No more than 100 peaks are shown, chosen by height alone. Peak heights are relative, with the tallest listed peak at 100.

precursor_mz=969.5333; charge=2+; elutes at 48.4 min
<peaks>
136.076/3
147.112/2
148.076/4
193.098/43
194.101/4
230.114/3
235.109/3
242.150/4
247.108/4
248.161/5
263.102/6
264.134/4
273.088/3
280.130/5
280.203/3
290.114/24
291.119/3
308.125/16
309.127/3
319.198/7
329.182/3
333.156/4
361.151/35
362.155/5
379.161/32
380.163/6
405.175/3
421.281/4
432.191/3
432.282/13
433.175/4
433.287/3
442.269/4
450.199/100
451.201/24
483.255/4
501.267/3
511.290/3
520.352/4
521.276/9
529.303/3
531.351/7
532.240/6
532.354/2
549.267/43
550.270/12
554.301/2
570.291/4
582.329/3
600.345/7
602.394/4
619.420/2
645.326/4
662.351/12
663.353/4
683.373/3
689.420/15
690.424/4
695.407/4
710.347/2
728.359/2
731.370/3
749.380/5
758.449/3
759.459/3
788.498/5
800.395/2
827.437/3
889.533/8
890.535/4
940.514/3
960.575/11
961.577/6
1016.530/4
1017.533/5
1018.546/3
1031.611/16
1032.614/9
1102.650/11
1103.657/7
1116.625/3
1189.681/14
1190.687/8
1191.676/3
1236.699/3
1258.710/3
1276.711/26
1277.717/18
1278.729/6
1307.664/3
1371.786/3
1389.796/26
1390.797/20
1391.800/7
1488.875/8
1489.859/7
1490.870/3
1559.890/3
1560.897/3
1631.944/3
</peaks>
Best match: (cam)-YSAAVLSSAAATVSAVLATK (likely)
Annotated peaks:
* 147.112 = y1
* 248.161 = y2
* 319.198 = y3
* 432.282 = y4
* 531.351 = y5
* 689.420 = y7
* 889.533 = y9
* 960.575 = y10
* 1031.611 = y11
* 1102.650 = y12
* 1189.681 = y13
* 1276.711 = y14
* 1389.796 = y15
* 695.407 = y15 2+
* 1488.875 = y16
* 1559.890 = y17
* 308.125 = b2
* 379.161 = b3
* 450.199 = b4
* 549.267 = b5
* 662.351 = b6
* 749.380 = b7
* 1258.710 = y14-H2O
* 1371.786 = y15-H2O
* 290.114 = b2-H2O
* 361.151 = b3-H2O
* 432.191 = b4-H2O
* 731.370 = b7-H2O
* 193.098 = a1
* 280.130 = a2
* 521.276 = a5
* 230.114 = internal SAA
* 242.150 = internal AAV
* 329.182 = internal SAAV
* 136.076 = imm(Y)
* 194.101 = a1 iso1
* 291.119 = b2-H2O iso1
* 309.127 = b2 iso1
* 362.155 = b3-H2O iso1
* 380.163 = b3 iso1
* 433.287 = y4 iso1
* 451.201 = b4 iso1
* 532.354 = y5 iso1
* 550.270 = b5 iso1
* 663.353 = b6 iso1
* 690.424 = y7 iso1
* 890.535 = y9 iso1
* 961.577 = y10 iso1
* 1032.614 = y11 iso1
* 1103.657 = y12 iso1
* 1190.687 = y13 iso1
* 1277.717 = y14 iso1
* 1278.729 = y14 iso2
* 1390.797 = y15 iso1
* 1391.800 = y15 iso2
* 1560.897 = y17 iso1

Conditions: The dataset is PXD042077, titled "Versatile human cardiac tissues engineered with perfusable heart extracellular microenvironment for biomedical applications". Source organism: Sus scrofa domesticus. Conditions of this sample: material: decellularized heart extracellular matrix hydrogel. Digested with trypsin. These are HCD spectra acquired on Q Exactive HF.